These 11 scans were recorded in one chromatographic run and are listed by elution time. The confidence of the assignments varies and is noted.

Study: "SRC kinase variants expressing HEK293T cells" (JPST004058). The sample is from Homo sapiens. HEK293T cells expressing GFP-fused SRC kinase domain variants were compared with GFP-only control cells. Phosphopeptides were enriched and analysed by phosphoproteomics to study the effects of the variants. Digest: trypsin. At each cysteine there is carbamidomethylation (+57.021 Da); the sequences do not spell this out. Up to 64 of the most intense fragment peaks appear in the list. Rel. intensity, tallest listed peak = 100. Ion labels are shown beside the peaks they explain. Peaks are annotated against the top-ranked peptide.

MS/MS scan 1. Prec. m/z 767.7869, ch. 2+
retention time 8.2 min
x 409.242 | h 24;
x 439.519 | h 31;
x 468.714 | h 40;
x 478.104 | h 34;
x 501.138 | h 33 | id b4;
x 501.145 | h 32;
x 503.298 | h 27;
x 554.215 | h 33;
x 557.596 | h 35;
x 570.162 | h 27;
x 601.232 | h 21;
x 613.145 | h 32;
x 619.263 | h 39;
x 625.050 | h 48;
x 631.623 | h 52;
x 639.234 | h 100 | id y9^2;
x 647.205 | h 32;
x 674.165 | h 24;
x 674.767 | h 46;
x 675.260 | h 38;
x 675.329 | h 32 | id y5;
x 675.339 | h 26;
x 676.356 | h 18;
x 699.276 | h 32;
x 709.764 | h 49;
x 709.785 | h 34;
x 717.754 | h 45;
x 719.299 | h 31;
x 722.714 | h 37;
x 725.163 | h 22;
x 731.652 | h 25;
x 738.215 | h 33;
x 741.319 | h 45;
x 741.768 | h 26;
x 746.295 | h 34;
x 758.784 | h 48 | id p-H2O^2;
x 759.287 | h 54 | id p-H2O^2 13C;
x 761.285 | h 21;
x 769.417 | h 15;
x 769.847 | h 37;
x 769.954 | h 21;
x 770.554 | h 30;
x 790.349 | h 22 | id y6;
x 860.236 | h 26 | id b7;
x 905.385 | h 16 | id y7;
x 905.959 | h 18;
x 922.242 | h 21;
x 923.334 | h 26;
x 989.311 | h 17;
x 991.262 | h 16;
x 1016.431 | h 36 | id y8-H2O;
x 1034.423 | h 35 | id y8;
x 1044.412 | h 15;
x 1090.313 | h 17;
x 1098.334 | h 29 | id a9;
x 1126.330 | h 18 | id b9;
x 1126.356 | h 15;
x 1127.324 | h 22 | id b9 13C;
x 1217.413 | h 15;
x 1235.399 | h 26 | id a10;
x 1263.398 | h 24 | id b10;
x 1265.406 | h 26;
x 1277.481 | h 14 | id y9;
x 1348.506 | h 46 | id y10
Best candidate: GEAY(ph)EDDEHHPR
Reliability: confident, 99%

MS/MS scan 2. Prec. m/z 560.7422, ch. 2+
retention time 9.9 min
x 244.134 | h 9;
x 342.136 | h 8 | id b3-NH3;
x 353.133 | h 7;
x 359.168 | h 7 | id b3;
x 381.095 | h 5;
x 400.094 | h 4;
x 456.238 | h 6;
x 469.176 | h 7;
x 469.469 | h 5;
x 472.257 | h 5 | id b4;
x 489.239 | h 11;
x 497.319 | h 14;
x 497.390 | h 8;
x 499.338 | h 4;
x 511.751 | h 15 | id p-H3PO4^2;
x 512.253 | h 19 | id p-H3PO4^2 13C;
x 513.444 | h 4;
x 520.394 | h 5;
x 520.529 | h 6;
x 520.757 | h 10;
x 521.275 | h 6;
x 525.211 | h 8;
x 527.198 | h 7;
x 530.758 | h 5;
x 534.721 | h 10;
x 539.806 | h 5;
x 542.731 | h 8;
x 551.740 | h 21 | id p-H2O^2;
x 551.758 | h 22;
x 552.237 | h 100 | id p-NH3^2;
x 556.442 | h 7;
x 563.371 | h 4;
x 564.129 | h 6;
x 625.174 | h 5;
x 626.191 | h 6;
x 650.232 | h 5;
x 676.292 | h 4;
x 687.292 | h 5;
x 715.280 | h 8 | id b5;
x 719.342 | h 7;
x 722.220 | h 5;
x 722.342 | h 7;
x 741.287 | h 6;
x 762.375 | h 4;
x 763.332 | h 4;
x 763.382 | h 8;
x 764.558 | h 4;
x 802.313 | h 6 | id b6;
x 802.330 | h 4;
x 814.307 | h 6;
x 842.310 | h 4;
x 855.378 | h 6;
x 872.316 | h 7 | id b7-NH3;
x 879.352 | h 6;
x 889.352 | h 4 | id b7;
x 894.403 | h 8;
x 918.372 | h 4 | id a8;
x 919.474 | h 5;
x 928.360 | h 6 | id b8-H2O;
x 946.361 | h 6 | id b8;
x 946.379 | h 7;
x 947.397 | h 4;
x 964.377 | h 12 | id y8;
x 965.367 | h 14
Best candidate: RSDLY(ph)SSGR
Reliability: confident, 99%

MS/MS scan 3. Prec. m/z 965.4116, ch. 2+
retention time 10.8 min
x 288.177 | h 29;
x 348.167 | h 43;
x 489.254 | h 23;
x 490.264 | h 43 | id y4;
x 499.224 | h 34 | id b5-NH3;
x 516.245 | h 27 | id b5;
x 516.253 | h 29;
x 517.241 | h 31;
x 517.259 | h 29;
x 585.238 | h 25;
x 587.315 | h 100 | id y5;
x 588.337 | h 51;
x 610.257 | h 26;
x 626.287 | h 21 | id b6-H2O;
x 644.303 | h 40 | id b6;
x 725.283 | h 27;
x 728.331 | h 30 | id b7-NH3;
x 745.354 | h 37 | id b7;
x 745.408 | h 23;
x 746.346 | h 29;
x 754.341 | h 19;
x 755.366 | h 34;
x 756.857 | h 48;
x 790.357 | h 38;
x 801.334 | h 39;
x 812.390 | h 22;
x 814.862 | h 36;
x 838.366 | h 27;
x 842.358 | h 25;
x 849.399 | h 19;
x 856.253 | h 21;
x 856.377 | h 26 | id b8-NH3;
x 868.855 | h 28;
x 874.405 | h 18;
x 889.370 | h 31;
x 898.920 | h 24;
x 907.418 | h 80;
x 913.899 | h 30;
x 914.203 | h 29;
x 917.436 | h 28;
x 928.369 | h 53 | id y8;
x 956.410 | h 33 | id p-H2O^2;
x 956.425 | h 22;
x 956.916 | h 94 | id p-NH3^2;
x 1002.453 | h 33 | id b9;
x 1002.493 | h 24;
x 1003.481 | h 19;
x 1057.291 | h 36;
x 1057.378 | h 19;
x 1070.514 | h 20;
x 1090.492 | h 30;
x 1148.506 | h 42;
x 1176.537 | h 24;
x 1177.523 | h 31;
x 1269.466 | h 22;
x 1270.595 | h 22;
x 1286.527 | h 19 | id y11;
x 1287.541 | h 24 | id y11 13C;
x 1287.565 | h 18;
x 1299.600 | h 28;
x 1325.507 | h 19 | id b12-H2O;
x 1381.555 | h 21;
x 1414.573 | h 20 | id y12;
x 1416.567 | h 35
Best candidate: SSQNVQTQESSS(ph)PQSQK
Reliability: tentative, 40%
Other candidates: SSQNVQTQES(ph)SSPQSQK (doubtful, 15%); SSQNVQTQESS(ph)SPQSQK (doubtful, 10%)

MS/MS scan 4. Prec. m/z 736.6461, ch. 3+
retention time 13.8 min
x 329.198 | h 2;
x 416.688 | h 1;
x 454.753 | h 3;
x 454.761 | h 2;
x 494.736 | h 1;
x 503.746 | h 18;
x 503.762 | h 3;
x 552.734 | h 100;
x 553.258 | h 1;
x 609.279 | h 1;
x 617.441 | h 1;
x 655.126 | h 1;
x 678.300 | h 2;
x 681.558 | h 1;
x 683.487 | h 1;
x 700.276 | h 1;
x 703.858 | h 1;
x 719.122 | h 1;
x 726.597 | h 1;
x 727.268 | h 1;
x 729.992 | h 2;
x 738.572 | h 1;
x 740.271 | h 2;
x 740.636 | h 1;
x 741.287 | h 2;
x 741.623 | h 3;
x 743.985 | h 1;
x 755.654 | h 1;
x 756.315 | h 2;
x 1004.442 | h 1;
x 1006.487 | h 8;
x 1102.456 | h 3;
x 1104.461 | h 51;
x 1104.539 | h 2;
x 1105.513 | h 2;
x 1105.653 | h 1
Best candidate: no peptide assigned

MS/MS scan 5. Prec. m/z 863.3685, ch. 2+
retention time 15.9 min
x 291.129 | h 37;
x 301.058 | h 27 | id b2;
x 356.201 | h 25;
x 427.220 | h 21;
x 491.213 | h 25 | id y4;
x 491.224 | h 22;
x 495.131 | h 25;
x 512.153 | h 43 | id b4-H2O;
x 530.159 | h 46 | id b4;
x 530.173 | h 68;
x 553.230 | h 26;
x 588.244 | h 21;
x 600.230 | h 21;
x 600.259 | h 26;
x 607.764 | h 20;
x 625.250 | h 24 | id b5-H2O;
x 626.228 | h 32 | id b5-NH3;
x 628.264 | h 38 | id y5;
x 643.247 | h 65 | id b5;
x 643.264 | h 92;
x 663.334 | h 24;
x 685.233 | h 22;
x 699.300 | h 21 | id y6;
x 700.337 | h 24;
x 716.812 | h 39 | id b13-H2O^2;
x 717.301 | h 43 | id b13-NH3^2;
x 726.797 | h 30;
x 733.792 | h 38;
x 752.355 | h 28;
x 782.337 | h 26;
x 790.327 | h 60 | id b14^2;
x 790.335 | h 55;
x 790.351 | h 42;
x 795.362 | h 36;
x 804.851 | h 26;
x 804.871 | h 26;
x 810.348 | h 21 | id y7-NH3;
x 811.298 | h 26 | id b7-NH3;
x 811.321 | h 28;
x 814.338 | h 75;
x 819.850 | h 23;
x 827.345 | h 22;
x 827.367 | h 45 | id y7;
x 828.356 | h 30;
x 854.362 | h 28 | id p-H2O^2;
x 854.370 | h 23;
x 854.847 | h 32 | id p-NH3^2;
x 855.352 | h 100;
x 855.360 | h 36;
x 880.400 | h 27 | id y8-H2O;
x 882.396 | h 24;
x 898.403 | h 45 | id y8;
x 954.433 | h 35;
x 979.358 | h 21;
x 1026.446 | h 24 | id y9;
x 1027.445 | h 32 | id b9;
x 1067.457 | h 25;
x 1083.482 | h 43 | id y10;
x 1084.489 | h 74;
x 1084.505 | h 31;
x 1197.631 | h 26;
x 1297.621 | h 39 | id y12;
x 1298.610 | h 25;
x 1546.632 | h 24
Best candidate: Y(ph)GQTLGQAQAHSQEQ
Reliability: leaning, 80%
Other candidates: YGQT(ph)LGQAQAHSQEQ (doubtful, 15%)

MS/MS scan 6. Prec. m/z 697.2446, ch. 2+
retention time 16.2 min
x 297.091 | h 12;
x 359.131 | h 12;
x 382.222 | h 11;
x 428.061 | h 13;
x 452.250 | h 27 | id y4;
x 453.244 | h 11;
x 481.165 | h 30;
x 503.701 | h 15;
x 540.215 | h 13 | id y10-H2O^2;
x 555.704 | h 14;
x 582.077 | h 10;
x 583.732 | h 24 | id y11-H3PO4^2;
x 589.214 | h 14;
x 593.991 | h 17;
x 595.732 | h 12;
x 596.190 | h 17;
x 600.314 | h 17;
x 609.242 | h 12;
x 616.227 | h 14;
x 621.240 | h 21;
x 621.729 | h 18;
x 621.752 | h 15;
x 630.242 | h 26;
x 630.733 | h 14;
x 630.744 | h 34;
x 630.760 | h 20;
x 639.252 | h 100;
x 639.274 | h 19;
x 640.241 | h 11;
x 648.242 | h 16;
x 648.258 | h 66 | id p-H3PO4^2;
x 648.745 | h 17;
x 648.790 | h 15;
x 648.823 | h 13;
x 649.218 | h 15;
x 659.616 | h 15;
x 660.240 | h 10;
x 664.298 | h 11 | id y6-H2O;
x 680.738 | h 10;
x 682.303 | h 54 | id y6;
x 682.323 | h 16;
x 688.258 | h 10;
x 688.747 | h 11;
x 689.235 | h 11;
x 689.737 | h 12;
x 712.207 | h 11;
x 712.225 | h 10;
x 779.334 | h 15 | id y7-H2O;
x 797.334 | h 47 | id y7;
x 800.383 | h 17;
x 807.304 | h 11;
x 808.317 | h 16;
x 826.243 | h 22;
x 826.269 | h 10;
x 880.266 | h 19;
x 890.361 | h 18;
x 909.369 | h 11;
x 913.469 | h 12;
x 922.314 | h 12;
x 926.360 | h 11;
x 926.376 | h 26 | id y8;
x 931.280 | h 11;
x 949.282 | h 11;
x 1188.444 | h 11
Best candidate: ES(ph)GNEDDDASFK
Reliability: fairly confident, 90%

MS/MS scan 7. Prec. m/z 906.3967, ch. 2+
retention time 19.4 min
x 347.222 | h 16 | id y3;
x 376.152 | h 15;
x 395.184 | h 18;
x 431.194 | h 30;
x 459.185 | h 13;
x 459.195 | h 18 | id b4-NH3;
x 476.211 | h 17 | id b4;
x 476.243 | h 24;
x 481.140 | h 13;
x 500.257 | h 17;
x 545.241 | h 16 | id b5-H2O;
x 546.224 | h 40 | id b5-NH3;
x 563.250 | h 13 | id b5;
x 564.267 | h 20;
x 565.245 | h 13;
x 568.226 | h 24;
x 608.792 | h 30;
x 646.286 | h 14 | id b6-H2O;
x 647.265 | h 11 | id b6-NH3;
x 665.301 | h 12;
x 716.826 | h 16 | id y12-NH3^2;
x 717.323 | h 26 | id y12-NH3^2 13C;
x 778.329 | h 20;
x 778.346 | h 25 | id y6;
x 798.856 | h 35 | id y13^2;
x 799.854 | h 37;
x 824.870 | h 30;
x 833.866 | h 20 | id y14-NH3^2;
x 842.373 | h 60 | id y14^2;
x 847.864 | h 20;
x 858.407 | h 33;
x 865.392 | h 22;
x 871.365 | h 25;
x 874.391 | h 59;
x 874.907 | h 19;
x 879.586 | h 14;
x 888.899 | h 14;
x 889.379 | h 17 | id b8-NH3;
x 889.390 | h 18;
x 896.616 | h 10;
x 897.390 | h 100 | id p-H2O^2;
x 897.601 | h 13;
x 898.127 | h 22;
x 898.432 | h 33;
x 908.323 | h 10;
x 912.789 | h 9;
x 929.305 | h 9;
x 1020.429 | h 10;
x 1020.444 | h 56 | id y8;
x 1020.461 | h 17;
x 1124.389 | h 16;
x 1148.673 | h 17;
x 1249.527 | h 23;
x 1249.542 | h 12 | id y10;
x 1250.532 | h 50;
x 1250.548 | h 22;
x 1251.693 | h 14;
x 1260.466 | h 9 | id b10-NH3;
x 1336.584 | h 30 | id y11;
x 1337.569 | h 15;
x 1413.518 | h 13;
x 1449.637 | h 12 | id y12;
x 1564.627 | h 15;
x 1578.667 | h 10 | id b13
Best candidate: QSM(ox)ISTQNQY(ph)STLSK
Reliability: confident, 98%

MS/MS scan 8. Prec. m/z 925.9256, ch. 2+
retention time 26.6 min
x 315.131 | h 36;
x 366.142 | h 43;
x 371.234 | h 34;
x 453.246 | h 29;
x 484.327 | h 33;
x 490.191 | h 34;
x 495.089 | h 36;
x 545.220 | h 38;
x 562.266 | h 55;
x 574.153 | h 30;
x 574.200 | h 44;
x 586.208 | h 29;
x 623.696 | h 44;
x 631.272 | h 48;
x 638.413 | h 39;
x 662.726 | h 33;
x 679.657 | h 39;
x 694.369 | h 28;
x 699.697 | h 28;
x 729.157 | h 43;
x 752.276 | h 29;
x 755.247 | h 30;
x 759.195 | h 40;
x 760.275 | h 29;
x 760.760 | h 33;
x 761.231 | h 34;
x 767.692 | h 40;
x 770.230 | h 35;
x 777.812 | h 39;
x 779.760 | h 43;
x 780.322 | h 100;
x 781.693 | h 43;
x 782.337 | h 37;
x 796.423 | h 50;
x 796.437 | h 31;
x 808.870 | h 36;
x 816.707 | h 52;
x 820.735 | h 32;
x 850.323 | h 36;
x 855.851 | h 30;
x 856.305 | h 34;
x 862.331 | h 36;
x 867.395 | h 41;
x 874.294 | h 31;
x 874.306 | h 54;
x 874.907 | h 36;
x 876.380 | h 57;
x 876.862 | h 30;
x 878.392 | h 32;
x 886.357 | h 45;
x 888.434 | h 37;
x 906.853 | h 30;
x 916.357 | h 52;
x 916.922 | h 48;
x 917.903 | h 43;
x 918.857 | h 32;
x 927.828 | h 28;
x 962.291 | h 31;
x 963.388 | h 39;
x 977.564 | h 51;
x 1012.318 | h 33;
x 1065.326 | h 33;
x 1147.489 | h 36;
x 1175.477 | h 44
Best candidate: no peptide assigned

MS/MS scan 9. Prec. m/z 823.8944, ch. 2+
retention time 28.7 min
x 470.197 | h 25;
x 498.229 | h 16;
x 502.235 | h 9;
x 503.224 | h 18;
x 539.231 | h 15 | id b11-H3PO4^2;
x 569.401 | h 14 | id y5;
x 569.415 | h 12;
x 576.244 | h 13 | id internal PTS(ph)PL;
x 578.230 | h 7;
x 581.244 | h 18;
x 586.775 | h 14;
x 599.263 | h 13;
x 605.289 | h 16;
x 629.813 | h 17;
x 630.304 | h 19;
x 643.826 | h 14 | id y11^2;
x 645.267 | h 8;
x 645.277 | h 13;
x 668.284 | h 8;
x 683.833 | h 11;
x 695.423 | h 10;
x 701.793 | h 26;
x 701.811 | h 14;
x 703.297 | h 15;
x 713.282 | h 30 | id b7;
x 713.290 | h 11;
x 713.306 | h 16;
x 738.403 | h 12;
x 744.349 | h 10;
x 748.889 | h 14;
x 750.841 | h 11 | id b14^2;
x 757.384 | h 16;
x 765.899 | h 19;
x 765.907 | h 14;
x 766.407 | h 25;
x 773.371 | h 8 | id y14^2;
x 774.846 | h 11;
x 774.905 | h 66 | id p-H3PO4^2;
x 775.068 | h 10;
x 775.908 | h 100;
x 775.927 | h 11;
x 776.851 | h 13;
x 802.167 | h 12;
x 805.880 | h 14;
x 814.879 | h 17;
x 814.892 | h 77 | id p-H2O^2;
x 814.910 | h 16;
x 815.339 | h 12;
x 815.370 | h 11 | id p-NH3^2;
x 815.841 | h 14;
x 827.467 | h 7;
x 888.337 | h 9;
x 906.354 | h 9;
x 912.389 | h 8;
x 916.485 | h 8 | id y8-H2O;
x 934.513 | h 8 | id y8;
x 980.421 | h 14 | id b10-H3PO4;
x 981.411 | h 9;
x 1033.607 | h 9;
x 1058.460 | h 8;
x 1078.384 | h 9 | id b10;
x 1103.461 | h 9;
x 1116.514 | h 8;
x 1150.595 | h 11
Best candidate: TGSDHTNPTS(ph)PLLVK
Reliability: tentative, 55%

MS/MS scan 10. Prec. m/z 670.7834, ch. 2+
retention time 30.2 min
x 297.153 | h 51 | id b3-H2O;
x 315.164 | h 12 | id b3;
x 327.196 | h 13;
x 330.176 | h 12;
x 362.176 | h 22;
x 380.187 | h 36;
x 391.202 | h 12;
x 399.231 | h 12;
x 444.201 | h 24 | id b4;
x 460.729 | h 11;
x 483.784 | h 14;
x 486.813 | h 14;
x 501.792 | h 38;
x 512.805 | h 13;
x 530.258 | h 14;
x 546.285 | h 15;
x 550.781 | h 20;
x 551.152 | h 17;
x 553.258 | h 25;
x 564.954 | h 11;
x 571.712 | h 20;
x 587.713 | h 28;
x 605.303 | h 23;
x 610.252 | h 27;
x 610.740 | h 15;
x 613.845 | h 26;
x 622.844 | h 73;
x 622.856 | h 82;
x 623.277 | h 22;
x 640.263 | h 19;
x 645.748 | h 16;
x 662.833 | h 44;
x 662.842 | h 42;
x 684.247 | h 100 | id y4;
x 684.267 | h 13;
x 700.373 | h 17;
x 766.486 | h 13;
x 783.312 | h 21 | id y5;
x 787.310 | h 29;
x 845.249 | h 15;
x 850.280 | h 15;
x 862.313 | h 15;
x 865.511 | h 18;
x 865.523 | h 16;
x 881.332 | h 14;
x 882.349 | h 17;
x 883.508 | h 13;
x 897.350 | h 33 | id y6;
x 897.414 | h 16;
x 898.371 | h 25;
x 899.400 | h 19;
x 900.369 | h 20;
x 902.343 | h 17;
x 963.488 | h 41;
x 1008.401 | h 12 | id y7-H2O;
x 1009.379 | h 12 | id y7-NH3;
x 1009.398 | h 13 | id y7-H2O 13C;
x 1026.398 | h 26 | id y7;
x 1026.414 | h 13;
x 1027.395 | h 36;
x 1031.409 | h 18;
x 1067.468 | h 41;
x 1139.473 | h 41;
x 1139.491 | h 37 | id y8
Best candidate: NSLENVYMY(ph)K
Reliability: tentative, 55%
Other candidates: NSLENVY(ph)MYK (tentative, 40%)

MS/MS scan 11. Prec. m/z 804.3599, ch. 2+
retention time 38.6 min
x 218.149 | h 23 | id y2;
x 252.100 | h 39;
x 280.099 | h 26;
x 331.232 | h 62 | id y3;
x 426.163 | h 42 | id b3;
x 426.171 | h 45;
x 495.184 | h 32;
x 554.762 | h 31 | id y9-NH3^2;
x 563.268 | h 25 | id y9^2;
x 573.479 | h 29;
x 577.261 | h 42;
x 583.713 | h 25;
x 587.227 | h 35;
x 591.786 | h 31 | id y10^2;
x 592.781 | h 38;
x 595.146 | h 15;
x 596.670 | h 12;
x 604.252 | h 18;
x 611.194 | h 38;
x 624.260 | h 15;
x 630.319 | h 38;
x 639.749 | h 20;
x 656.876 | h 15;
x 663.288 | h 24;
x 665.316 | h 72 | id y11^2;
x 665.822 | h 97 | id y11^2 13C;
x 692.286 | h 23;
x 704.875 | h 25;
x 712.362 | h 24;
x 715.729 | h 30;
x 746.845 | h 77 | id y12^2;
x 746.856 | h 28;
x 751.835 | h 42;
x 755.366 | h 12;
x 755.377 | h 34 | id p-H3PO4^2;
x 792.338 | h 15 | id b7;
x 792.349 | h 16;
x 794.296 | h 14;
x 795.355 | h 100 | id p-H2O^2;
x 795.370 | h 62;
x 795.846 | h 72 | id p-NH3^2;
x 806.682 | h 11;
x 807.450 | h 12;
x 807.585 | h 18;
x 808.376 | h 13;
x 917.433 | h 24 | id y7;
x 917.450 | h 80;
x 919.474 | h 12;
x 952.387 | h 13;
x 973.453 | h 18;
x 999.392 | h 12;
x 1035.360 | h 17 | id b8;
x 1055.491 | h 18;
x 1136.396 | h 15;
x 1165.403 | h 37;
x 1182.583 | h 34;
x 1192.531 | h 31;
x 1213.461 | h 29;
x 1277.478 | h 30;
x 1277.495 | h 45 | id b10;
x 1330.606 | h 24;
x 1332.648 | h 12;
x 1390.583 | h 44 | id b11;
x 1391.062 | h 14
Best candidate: DYFGAHTY(ph)ELLAK
Reliability: confident, 99%